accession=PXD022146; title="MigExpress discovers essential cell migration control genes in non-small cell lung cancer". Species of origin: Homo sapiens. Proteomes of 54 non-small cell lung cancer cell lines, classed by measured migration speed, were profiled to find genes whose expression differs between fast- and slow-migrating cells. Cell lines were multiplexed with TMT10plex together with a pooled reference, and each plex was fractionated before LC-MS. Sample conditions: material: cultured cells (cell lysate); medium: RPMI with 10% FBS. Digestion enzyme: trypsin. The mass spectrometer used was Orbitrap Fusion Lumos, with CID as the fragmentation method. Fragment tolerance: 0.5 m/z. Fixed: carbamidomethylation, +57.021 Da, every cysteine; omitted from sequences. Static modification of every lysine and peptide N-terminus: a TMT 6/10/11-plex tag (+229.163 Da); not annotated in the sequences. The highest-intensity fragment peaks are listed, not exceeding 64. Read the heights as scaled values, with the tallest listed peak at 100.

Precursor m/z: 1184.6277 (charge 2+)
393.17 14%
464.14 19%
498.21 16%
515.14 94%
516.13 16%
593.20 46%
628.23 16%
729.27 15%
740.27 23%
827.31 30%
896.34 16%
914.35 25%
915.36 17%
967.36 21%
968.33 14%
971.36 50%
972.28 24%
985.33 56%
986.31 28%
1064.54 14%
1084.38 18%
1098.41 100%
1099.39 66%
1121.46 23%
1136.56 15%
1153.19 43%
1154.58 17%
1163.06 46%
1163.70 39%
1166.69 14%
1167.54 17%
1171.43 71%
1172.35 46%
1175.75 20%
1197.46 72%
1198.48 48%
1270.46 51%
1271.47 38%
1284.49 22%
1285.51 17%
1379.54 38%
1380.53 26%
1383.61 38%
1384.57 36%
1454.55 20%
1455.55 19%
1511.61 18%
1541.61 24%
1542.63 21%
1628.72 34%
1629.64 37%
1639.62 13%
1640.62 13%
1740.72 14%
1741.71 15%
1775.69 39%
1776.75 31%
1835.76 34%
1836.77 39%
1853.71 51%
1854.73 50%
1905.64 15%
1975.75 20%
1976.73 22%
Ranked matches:
1. YAEFSSALVSINQTIPNER (99%)
PTMs: only the fixed ones
Formula: C102[13C]4H167N26[15N]O34
Theoretical neutral mass: 2367.2273 Da
Precursor mass error: +5.7 ppm
Explained intensity: 80%
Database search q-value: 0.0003
From protein: Vacuolar protein sorting-associated protein 52 homolog (VPS52, Q8N1B4)
Location: 513-531
Organism: Homo sapiens
Peak labels: 515.14 y4; 628.23 y5; 729.27 y6; 971.36 y8; 1084.38 y9; 1171.43 y10; 1270.46 y11; 1383.61 y12; 1454.55 y13; 1541.61 y14; 1628.72 y15; 1775.69 y16; 1975.75 y18; 393.17 b1; 464.14 b2; 593.20 b3; 740.27 b4; 827.31 b5; 914.35 b6; 985.33 b7; 1098.41 b8; 1197.46 b9; 1284.49 b10; 1511.61 b12; 1639.62 b13; 1740.72 b14; 1853.71 b15; 896.34 b6-H2O; 967.36 b7-H2O; 1175.75 parent-H2O^2+; 516.13 y4 iso1; 915.36 b6 iso1; 968.33 b7-H2O iso1; 972.28 y8 iso1; 986.31 b7 iso1; 1099.39 b8 iso1; 1172.35 y10 iso1; 1198.48 b9 iso1; 1271.47 y11 iso1; 1285.51 b10 iso1; 1384.57 y12 iso1; 1455.55 y13 iso1; 1542.63 y14 iso1; 1629.64 y15 iso1; 1640.62 b13 iso1; 1741.71 b14 iso1; 1776.75 y16 iso1; 1854.73 b15 iso1; 1976.73 y18 iso1